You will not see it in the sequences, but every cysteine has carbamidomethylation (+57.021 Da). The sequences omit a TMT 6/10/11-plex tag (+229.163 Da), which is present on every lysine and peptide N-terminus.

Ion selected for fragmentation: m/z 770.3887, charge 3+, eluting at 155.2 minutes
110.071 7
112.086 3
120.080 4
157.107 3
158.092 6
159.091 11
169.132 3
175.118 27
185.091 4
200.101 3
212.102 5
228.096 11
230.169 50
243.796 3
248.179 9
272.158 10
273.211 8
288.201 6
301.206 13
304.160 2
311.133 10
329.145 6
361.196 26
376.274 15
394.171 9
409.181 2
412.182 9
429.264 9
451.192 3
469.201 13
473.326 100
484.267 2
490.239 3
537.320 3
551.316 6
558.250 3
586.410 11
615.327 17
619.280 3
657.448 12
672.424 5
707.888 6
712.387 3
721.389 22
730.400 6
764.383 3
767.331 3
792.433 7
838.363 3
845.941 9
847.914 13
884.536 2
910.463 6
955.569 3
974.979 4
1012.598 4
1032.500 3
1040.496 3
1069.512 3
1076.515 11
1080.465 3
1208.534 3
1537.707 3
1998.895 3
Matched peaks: 175.12 = y1+ +R, 361.20 = y2+ +W, 490.24 = y3+ +E, 619.28 = y4+ +E, 1080.47 = y8+, 1208.53 = y9+ +Q, 847.91 = y11++ +KE, 301.21 = b1+ +A, 429.26 = b2+ +Q, 615.33 = b4+ +AD, 551.32 = b6++ +KE, 707.89 = b9++ +QQG, 845.94 = b11++ +FE, 910.46 = b12++ +E, 974.98 = b13++ +E, 157.11 = y1-H2O+, 158.09 = y1-NH3+, 273.21 = a1+, 764.38 = precursor-H2O+++, 112.09 = Imm-R-NH3, 120.08 = Imm-F, 159.09 = Imm-W, 230.17 = tag ion
Rank 1: AQADKEQQGFEEEWR [99%]
Mods: only the fixed ones
Chemical formula: C95[13C]8H155N25[15N]2O33
Precursor error: -2.0 ppm
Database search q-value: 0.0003
Protein match: Outer dynein arm protein 1 (ODA1, A8JF70)
Observed mass: 2308.144 Da

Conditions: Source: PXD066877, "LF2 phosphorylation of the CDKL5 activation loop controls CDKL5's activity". Species sampled: Chlamydomonas reinhardtii. Experimental condition: method: TMT 6-plex, Q Exactive Plus. Proteolysis was carried out with trypsin. Precursors were fragmented using HCD.